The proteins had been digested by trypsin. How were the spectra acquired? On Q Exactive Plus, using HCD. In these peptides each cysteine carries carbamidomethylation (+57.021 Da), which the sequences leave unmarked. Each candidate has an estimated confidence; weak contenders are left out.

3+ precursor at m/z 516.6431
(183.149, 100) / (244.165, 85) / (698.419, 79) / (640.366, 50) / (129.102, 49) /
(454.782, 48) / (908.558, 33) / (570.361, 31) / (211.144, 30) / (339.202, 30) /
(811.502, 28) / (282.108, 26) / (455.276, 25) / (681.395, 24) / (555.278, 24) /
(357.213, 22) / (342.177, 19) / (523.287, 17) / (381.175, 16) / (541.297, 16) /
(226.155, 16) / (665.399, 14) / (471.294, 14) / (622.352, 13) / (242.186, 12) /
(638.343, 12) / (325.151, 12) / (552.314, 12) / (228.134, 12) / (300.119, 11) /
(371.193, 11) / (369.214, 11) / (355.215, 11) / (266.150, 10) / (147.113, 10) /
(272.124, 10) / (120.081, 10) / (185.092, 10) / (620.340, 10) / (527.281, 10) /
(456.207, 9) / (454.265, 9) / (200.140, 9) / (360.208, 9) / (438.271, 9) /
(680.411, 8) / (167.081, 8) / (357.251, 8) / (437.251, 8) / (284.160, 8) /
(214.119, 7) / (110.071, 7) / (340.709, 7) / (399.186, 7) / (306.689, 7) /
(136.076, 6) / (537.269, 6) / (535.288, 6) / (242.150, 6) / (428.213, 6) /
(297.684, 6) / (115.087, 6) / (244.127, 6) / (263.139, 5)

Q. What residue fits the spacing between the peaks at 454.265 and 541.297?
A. The interval measures 87.032 and matches serine (S), residue mass 87.032.

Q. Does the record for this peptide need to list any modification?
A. No reportable modification.

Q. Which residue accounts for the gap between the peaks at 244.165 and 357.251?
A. A difference of 113.086 is observed; it matches leucine or isoleucine (L/I), residue mass 113.084.

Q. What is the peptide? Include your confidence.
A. LKDPSVPIQVNLPK (prob. 99%)

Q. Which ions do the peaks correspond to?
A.
- 129.102: y(1)-H2O
- 147.113: y(1)
- 167.081: PS-H2O internal
- 183.149: PI-CO internal
- 185.092: PS internal
- 200.140: QV-CO internal
- 211.144: PI internal
- 214.119: VN internal
- 226.155: y(2)-H2O
- 228.134: QV internal
- 242.150: IQ internal
- 242.186: b(2)
- 244.127: KD internal
- 244.165: y(2)
- 266.150: PSV-H2O internal
- 282.108: DPS-H2O internal
- 284.160: PSV internal
- 300.119: DPS internal
- 339.202: b(3)-H2O
- 342.177: QVN internal
- 357.213: b(3)
- 357.251: y(3)
- 360.208: b(7)-H2O^2
- 369.214: b(7)^2
- 399.186: DPSV internal
- 428.213: KDPS internal
- 438.271: VPIQ internal
- 454.265: b(4)
- 454.782: y(8)^2
- 471.294: y(4)
- 523.287: b(5)-H2O
- 541.297: b(5)
- 552.314: PIQVN internal
- 570.361: y(5)
- 622.352: b(6)-H2O
- 640.366: b(6)
- 665.399: PIQVNL internal
- 681.395: y(6)-NH3
- 698.419: y(6)
- 811.502: y(7)
- 908.558: y(8)

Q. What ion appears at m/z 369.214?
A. The peak at m/z 369.214 is the ion b(7)^2, which here means the first 7 residues (LKDPSVP), charge 2+.

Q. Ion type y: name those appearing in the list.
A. y1, y2, y3, y4, y5, y6, y7 and y8.

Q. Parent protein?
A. Electron transfer flavoprotein-ubiquinone oxidoreductase (fzeA, A0A0H3C7Z9), residues 480 to 493.